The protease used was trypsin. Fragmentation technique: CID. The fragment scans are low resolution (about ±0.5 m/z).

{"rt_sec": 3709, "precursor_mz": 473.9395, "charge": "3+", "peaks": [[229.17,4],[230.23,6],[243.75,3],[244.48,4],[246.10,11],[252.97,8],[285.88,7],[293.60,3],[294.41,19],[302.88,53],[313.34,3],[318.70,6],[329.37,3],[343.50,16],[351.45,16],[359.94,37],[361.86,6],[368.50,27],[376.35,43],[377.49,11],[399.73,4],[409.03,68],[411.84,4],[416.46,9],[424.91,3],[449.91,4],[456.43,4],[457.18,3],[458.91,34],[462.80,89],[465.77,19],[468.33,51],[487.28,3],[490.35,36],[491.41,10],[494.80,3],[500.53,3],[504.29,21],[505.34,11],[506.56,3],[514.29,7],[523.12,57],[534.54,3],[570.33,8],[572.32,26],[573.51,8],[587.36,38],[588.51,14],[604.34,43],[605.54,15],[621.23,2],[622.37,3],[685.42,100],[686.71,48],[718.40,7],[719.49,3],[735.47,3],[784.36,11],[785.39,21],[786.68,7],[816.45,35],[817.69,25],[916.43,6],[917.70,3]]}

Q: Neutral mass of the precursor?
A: By the relation M = (m/z − 1.00728) × 3, M is 1418.797 Da.

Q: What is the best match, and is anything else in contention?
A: (tmt)-GLGDIMNNK(tmt)
Confidence: good, 90%
Could also be: (tmt)-M(ox)LDNPVEK(tmt) - speculative, 5%

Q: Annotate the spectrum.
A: b5+ 685.42, b6++ 409.03, b8++ 523.12, y3++ 302.88, prec-H2O+++ 468.33, y1+ 376.35, y3+ 604.34, y3-NH3+ 587.36, y2+ 490.35, b6+ 816.45, y4++ 368.50, b4+ 572.32, b7++ 465.77, b5++ 343.50, y3+ isotope 605.54, y3-NH3+ isotope 588.51, y1+ isotope 377.49, y2+ isotope 491.41, b4+ isotope 573.51, y4-NH3+ 718.40, b6-H2O++ 399.73, y4-NH3+ isotope 719.49, y4+ 735.47, y5++ 424.91

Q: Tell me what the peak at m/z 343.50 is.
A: The ion b5++ accounts for m/z 343.50: the first 5 residues (GLGDI), charge 2+.